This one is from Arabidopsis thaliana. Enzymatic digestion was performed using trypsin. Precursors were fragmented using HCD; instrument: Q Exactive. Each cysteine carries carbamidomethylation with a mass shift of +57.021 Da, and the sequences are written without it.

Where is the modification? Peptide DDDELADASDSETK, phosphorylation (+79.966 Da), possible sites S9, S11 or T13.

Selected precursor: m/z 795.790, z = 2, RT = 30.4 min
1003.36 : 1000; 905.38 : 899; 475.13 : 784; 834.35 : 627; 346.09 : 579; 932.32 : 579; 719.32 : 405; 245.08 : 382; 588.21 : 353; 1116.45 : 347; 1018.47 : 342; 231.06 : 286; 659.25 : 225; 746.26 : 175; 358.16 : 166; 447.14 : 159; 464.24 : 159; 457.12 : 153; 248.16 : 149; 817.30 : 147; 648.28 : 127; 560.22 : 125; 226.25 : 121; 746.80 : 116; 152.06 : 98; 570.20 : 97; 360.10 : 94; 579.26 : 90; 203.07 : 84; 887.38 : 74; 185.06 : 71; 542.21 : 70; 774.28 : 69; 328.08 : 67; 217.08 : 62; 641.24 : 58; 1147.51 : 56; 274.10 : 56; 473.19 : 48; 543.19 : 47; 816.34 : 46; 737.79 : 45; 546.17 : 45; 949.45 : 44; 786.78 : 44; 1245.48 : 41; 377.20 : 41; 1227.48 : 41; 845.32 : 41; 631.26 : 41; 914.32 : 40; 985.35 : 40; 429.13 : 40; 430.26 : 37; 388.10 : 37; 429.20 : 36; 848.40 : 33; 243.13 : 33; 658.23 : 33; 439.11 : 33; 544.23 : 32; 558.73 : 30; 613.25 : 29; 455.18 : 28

S9 carries the modification: DDDELADAS[Phospho]DSETK. When tested against y4 at 464.24 and y5 at 579.26, the placement at S9 holds and the placement at S11 does not. y2 at 248.16, y4 at 464.24 and y5 at 579.26: consistent with S9, not with T13.

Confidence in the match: very strong
Fragment assignments:
203.07,a2
217.08,int(SE)
231.06,b2
243.13,int(EL)
245.08,int(DE)
248.16,y2
328.08,b3-H2O
346.09,b3
358.16,int(DEL)
360.10,int(DDE)
377.20,y3
429.20,int(DELA)
447.14,a4
457.12,b4-H2O
464.24,y4
473.19,int(DDEL)
475.13,b4
558.73,y10 2+
560.22,a5
570.20,b5-H2O
579.26,y5
588.21,b5
631.26,a6
641.24,b6-H2O
648.28,y6-H3PO4
659.25,b6
719.32,y7-H3PO4
746.26,y6
746.80,precursor-H3PO4 2+
774.28,b7
786.78,precursor-H2O 2+
817.30,y7
834.35,y8-H3PO4
845.32,b8
905.38,y9-H3PO4
914.32,y8-H2O
932.32,y8
985.35,y9-H2O
1003.36,y9
1018.47,y10-H3PO4
1116.45,y10
1147.51,y11-H3PO4
1227.48,y11-H2O
1245.48,y11